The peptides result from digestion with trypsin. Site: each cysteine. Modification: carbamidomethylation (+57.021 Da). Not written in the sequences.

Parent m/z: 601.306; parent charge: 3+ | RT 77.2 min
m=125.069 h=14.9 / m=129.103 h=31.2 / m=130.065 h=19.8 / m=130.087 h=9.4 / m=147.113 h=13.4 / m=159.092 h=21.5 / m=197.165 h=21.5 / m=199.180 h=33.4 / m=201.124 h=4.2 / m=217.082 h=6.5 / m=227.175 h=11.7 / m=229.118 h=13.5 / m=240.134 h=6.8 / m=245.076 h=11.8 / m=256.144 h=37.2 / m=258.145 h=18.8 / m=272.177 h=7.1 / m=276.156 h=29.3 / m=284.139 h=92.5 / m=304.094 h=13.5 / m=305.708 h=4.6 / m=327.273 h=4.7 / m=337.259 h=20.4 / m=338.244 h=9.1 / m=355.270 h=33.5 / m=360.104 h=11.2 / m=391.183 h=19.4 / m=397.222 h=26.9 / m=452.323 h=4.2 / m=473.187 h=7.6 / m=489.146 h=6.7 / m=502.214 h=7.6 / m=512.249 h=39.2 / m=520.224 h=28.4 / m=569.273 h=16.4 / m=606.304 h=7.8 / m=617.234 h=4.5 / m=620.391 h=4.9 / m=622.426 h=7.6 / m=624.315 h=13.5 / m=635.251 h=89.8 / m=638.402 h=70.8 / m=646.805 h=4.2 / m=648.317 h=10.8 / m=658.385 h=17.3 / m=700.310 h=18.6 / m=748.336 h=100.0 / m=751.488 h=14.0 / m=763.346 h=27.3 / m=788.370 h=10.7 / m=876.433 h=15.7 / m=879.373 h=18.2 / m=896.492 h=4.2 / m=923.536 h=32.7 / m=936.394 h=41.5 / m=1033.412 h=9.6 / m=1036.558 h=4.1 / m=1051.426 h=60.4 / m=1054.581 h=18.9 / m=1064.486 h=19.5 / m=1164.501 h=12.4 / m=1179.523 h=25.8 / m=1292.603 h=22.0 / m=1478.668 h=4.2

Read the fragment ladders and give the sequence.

The precursor is at m/z 601.306, its charge is 3+, and its neutral mass is 1800.896 Da.

y ladder, starting at 19.018 for water plus a proton, read from the C-terminus:
y1 147.113: +128.095 = K
y2 276.156: +129.043 = E
y3 391.183: +115.027 = D
y4 520.224: +129.041 = E
y5 635.251: +115.027 = D
y6 748.336: +113.085 = L/I
y7 879.373: +131.037 = M
y8 936.394: +57.021 = G
y9 1051.426: +115.032 = D
y10 1164.501: +113.075 = L/I
Step from the last y ion to MH+: 637.40 = a gap of unknown composition

Here is the b series, read from the N-terminus and starting from a proton (1.007):
b 355.270: +354.263 = a gap of unknown composition
b 452.323: +97.053 = P
b 638.402: +186.079 = W
b 751.488: +113.086 = L/I
b 923.536: +172.048 = perhaps D + G (order unknown)
b 1054.581: +131.045 = M

From these steps alone: <gap 354.263>PWLDGMLDEDEK. Any L could be I.

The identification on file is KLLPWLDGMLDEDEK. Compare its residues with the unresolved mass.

354.263 = KLL (calculated 354.263)
Calculated mass 1800.897 Da; observed 1800.896 Da.

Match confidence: 99%
Fragment assignments: 129.103: y1-H2O | 130.087: y1-NH3 | 147.113: y1 | 159.092: imm. W | 199.180: LL-CO internal | 201.124: LD-CO internal | 217.082: DE-CO internal | 227.175: LL internal | 229.118: LD internal | 245.076: DE internal | 256.144: PW-CO internal | 258.145: y2-H2O | 276.156: y2 | 284.139: PW internal | 304.094: DGM internal | 327.273: a3 | 337.259: b3-H2O | 338.244: b3-NH3 | 355.270: b3 | 360.104: DED internal | 391.183: y3 | 397.222: LPW internal | 452.323: b4 | 473.187: LDED internal | 489.146: DEDE internal | 502.214: y4-H2O | 512.249: PWLD internal | 520.224: y4 | 569.273: PWLDG internal | 617.234: y5-H2O | 620.391: b5-H2O | 635.251: y5 | 638.402: b5 | 700.310: PWLDGM internal | 748.336: y6 | 751.488: b6 | 879.373: y7 | 923.536: b8 | 936.394: y8 | 1033.412: y9-H2O | 1036.558: b9-H2O | 1051.426: y9 | 1054.581: b9 | 1164.501: y10